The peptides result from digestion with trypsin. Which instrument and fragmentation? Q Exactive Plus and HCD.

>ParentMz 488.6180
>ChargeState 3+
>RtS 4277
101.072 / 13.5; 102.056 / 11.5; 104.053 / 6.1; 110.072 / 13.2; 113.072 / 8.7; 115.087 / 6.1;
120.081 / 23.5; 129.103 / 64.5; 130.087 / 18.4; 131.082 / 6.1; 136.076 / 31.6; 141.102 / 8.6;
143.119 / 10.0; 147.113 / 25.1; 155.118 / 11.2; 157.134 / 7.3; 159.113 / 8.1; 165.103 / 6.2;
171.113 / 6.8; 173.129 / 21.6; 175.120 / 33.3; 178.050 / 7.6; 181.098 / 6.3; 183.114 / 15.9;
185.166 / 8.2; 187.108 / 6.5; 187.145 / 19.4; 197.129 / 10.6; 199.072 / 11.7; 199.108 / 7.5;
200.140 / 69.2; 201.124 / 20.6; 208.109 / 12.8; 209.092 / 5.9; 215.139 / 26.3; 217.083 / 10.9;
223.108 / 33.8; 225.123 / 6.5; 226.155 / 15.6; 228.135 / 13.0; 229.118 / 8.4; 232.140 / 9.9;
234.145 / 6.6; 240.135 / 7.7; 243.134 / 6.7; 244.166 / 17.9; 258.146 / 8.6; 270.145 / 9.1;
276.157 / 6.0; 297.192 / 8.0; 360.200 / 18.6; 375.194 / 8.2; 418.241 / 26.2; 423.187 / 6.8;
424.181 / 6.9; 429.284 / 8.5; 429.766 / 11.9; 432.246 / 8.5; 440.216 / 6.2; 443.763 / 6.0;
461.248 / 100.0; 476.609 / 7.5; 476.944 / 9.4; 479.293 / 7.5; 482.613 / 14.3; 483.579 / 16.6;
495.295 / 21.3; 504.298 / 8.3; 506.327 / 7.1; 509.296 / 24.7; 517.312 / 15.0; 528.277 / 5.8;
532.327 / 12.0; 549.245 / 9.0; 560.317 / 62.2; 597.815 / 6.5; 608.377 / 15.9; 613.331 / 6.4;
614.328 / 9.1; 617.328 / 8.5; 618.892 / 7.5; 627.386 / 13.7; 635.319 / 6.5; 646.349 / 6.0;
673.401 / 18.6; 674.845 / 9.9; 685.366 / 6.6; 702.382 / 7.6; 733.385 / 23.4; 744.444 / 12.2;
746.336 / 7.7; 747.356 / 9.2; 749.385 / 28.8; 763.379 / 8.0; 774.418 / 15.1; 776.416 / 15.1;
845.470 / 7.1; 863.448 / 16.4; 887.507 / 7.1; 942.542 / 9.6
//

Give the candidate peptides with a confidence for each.
QPAPKPTALVTQGR (confidence 99%)

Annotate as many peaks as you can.
175.120 is y1; 232.140 is y2; 360.200 is y3; 461.248 is y4; 560.317 is y5; 673.401 is y6; 744.444 is y7; 942.542 is y9; 208.109 is b2-H2O; 209.092 is b2-NH3; 504.298 is b5-H2O; 774.418 is b8-NH3; 887.507 is b9-NH3; 443.763 is b9-H2O²⁺; 101.072 is a1; 482.613 is prec-H2O³⁺; 270.145 is int. PTA; 297.192 is int. APK; 495.295 is int. PKPTA; 608.377 is int. PKPTAL

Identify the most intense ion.
The ion observed at m/z 461.248 is y4. It represents the last 4 residues (TQGR), charge 1+.

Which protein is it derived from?
Mediator of DNA damage checkpoint protein 1 (Mdc1, Q5PSV9), residues 1309 to 1322.

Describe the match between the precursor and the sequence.
Error +4.5 ppm vs. calculated m/z 488.6158.